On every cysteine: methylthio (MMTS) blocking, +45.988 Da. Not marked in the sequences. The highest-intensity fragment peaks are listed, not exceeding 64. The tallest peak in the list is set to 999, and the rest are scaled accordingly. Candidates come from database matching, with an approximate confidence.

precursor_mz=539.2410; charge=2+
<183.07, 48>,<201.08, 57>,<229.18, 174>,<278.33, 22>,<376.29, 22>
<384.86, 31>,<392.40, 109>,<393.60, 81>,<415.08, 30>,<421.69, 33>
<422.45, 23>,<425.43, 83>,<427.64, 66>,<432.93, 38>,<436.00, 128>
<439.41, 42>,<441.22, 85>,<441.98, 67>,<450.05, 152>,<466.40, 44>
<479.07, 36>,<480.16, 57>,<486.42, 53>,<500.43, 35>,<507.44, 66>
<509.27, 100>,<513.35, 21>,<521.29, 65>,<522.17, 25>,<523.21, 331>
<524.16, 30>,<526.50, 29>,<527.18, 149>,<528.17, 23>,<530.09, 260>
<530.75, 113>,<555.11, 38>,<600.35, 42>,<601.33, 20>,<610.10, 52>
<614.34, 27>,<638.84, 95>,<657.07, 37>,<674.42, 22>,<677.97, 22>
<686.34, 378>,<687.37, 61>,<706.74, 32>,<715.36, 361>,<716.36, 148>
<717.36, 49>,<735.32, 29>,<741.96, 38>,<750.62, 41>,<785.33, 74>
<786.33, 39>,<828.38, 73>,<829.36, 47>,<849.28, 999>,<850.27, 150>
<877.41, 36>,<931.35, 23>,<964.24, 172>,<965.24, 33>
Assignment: IDYYGGMMK - very strong
PTMs: none; Monoisotopic mass: 1076.4671 Da; Bonds covered: 5 of 8; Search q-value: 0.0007; Species: Bemisia tabaci
Peak labels: 523.21 y5 | 686.34 y6 | 849.28 y7 | 425.43 y7^2+ | 964.24 y8 | 229.18 b2 | 392.40 b3 | 555.11 b4 | 931.35 b8 | 201.08 a2 | 527.18 a4 | 530.09 precursor-H2O^2+ | 524.16 y5 M+1 | 687.37 y6 M+1 | 850.27 y7 M+1 | 965.24 y8 M+1

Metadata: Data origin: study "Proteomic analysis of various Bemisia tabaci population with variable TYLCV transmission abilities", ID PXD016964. Sample from Bemisia tabaci. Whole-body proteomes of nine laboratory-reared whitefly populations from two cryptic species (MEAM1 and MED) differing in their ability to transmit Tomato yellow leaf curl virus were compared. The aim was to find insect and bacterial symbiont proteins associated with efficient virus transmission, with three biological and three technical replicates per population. Sample conditions: material: whole adult insects; medium: cotton seedlings. Digest: trypsin. Source instrument: LTQ Orbitrap Velos. Fragments were measured at unit resolution, so match them within 0.5 m/z.